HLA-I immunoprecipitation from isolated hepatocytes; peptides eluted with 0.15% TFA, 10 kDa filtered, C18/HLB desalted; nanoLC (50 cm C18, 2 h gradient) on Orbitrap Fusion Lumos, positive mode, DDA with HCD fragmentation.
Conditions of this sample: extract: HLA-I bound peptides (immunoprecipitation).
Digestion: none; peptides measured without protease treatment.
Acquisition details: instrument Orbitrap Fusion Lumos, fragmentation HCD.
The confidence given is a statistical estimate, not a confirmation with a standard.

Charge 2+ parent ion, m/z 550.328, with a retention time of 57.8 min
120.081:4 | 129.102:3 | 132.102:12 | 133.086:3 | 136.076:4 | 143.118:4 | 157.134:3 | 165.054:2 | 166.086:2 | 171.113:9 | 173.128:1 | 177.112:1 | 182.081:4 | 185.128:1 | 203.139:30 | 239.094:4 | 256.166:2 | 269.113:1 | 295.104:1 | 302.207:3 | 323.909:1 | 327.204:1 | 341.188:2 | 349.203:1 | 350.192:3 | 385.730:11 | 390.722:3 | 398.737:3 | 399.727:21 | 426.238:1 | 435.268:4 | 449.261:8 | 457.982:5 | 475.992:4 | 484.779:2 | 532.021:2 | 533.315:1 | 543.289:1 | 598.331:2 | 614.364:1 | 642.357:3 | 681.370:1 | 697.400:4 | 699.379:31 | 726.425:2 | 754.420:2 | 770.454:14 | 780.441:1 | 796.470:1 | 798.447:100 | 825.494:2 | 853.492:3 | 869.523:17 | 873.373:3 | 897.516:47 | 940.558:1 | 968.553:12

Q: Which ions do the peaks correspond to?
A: 132.102 is y1 | 203.139 is y2 | 302.207 is y3 | 543.289 is b5 | 642.357 is b6 | 699.379 is b7 | 350.192 is b7 2+ | 798.447 is b8 | 399.727 is b8 2+ | 897.516 is b9 | 449.261 is b9 2+ | 968.553 is b10 | 484.779 is b10 2+ | 185.128 is y2-H2O | 681.370 is b7-H2O | 341.188 is b7-H2O 2+ | 780.441 is b8-H2O | 390.722 is b8-H2O 2+ | 171.113 is a2 | 614.364 is a6 | 770.454 is a8 | 869.523 is a9 | 940.558 is a10 | 256.166 is internal VGV | 327.204 is internal GVVA | 598.331 is internal PRSTVG

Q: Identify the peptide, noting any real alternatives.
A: TPRSTVGVVAL
Confidence: high, 99%

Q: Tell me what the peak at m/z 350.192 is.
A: Peak at m/z 350.192, assigned b7 2+: the first 7 residues (TPRSTVG), charge 2+.

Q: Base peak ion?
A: At m/z 798.447: b8, corresponding to the first 8 residues (TPRSTVGV), charge 1+.

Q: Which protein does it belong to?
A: Kelch-like protein 4 (KLHL4, Q9C0H6), residues 558 to 568.

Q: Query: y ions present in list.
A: y1, y2 and y3.